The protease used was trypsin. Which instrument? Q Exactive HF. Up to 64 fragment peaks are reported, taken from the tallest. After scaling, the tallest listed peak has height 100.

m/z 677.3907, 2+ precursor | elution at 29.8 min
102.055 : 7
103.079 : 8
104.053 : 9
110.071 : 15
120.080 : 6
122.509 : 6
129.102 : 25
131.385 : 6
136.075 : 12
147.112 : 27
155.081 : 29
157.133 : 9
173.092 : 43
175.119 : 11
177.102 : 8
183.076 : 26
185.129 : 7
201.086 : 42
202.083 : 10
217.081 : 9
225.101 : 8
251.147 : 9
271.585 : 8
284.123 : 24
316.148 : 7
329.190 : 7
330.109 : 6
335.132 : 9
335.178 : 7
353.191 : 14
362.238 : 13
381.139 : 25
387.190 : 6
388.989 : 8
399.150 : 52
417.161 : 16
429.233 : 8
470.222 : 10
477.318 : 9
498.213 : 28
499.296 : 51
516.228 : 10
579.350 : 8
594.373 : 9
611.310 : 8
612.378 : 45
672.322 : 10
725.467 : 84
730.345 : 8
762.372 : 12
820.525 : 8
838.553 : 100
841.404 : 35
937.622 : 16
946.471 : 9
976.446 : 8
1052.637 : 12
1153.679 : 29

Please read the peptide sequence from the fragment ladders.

A precursor at m/z 677.3907 with charge 2+ means a neutral mass of 1352.767 Da.

Start at 19.018 (water plus a proton) and follow the y series from the C-terminus:
y1 147.112: +128.094 = K
y3 362.238: +215.126 = perhaps K + S (order unknown)
y4 499.296: +137.058 = H
y5 612.378: +113.082 = L/I
y6 725.467: +113.089 = L/I
y7 838.553: +113.086 = L/I
y8 937.622: +99.069 = V
y9 1052.637: +115.015 = D
y10 1153.679: +101.042 = T
Interval from the last y ion to the full peptide (MH+): 200.10 = perhaps A + E (order unknown)

Series: b; read from: N-terminus; start: a proton (1.007):
b2 201.086: +200.079 = perhaps A + E (order unknown)
b4 417.161: +216.075 = perhaps D + T, or E + S (order unknown)
b5 516.228: +99.067 = V

Putting the steps together: <gap 200.079>TDVLLLH<gap 215.126>K. This is not a full sequence. L stands for leucine or isoleucine, which have the same mass.

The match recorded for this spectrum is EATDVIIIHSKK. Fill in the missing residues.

200.079 = EA (calculated 200.080)
215.126 = SK (calculated 215.127)
Peptide mass: 1352.766 Da (calculated).

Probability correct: 0.99
Peak annotations:
147.112: y1 +K
362.238: y3 +SK
499.296: y4 +H
612.378: y5 +I
725.467: y6 +I
838.553: y7 +I
937.622: y8 +V
1052.637: y9 +D
1153.679: y10 +T
201.086: b2 +EA
417.161: b4 +TD
516.228: b5 +V
129.102: y1-H2O
594.373: y5-H2O
820.525: y7-H2O
183.076: b2-H2O
284.123: b3-H2O
399.150: b4-H2O
498.213: b5-H2O
611.310: b6-H2O
102.055: a1
173.092: a2
217.081: internal TD
251.147: internal IH
316.148: internal TDV
353.191: internal HSK
429.233: internal TDVI
477.318: internal IIIH
110.071: H immonium